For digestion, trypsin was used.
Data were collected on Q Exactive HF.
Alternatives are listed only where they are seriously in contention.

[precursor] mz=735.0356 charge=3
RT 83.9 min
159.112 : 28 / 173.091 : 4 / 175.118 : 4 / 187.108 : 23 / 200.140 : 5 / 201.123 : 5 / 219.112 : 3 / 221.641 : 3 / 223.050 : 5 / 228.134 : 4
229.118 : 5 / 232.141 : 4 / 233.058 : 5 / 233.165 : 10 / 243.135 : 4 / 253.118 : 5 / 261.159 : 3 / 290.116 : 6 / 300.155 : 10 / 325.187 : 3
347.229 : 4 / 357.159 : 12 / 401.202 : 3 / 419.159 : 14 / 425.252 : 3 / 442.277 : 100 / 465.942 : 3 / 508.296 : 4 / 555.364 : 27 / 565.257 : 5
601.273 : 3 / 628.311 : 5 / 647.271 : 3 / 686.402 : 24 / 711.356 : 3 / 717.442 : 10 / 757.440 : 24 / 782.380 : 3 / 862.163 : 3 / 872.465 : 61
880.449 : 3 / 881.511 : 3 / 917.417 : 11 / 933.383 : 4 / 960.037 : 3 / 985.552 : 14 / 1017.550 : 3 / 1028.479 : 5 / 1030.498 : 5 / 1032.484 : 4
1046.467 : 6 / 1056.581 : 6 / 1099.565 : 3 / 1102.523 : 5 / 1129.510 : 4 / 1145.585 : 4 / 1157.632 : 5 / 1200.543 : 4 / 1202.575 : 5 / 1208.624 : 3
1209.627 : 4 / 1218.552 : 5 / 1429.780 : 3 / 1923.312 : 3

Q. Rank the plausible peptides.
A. SVCEPMQTGITAIDAMIPIGR
How sure: firm
Not ruled out: n/a

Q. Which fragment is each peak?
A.
y1 +R: 175.12
y2 +G: 232.14
y4 +PI: 442.28
y4++: 221.64
y5 +I: 555.36
y6 +M: 686.40
y7 +A: 757.44
y8 +D: 872.47
y9 +I: 985.55
y10 +A: 1056.58
y11 +T: 1157.63
b2 +SV: 187.11
b3 +C: 290.12
b4 +E: 419.16
b9: 933.38
b10 +I: 1046.47
b12 +TA: 1218.55
y4-NH3: 425.25
b11-H2O: 1129.51
b12-H2O: 1200.54
a2: 159.11
int(TA): 173.09
int(ID-CO): 201.12
int(ID): 229.12
int(CE): 233.06
int(AID): 300.16
int(PMQ): 357.16
int(TAID): 401.20
int(PMQTGI): 628.31

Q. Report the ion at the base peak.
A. Assignment for m/z 442.277: y4, i.e. the last 4 residues (PIGR), charge 1+.

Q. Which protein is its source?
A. ATP synthase subunit alpha (atpA, P27179), residues 142 to 162.

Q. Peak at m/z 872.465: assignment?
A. The peak at m/z 872.465 belongs to y8, i.e. the last 8 residues (DAMIPIGR), charge 1+.